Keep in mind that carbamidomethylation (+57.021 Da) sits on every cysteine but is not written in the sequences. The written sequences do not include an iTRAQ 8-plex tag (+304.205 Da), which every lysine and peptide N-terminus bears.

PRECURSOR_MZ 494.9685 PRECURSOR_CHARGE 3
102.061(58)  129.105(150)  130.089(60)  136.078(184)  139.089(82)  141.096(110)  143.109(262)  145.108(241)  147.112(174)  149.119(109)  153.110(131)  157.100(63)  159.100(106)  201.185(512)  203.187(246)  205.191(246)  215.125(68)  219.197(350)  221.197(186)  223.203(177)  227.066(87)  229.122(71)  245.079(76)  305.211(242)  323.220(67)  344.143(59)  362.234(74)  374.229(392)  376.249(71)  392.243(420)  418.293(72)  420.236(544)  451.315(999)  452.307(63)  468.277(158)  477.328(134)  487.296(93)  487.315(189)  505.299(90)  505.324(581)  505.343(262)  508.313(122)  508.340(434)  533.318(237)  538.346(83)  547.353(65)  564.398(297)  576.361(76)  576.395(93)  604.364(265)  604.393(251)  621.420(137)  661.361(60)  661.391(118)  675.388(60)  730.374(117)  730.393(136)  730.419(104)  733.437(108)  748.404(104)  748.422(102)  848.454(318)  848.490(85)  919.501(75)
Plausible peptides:
1) SLVEDALK (confident, 99%)
PTMs: only the fixed ones
Precursor error: -5.3 ppm
Matched intensity: 32%
Bond coverage: 7 of 7
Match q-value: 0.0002
Protein match: Vitellogenin domain-containing protein (APOB, A0ABI7X5H2)
Residues: 608-615
Taxon: Felis catus
Fragment matches:
451.32: y1 +K
564.40: y2 +L
392.24: b1 +S
505.32: b2 +L
604.39: b3 +V
733.44: b4 +E
848.45: b5 +D
919.50: b6 +A
487.32: b2-H2O
477.33: a2
576.40: a3
344.14: internal VED
305.21: intact tag

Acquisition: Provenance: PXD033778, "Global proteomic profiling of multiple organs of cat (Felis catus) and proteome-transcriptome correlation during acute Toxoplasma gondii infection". Organism: Felis catus. Sample conditions: time: 7 days post-infection. The protein sample was treated with trypsin for digestion. Tandem mass spectra were obtained on TripleTOF 5600.